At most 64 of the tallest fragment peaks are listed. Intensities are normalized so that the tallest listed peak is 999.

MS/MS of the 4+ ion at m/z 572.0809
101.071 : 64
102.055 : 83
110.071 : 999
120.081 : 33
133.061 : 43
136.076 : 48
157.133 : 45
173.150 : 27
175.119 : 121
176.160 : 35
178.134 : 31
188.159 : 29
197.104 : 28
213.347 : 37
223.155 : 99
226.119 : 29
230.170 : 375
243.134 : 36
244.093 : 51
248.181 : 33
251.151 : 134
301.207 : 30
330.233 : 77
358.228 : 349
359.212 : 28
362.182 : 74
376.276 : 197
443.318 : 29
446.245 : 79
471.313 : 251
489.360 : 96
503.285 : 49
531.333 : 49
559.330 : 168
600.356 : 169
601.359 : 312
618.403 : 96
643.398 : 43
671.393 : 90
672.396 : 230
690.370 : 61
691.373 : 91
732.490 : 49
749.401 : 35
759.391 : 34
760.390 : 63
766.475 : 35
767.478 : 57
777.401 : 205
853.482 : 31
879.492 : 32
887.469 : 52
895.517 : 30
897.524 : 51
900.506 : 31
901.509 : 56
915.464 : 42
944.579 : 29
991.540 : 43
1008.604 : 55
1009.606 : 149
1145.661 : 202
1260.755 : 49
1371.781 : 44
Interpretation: [TMT6plex]-QLEAIDQLHLEYAK[TMT6plex]R (0.99)
Modified residues: a TMT 6/10/11-plex tag on the N-terminus and a TMT 6/10/11-plex tag on K14; Calculated monoisotopic mass: 2284.2945 Da; Precursor error: -0.0 ppm; Share of listed intensity explained: 48%; Bond coverage: 9 of 14; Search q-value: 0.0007; Protein: Alpha-actinin-4 (ACTN4, O43707); Residues: 522-536; Protein's organism: Homo sapiens; Precursor neutral mass: 2284.294 Da; Residues the ladder does not order: I5-L8, Y12-K14
Marked peaks: immonium Q at 101.071, immonium E at 102.055, immonium H at 110.071, immonium Y at 136.076, y1 at 175.119, tag ion at 230.170, a1 at 330.233, b1 at 358.228, a2 at 443.318, b2 at 471.313, b3 at 600.356, a4 at 643.398, b4 at 671.393, y4 at 766.475, y5 at 895.517, y6 at 1008.604, y7 at 1145.661

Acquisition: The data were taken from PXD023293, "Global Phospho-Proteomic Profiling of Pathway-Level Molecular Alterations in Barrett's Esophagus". The sample was prepared from Homo sapiens. The peptides result from digestion with trypsin. Instrument used: Q Exactive HF-X. Fragments with a clear isotope pattern were recalculated as singly charged ions.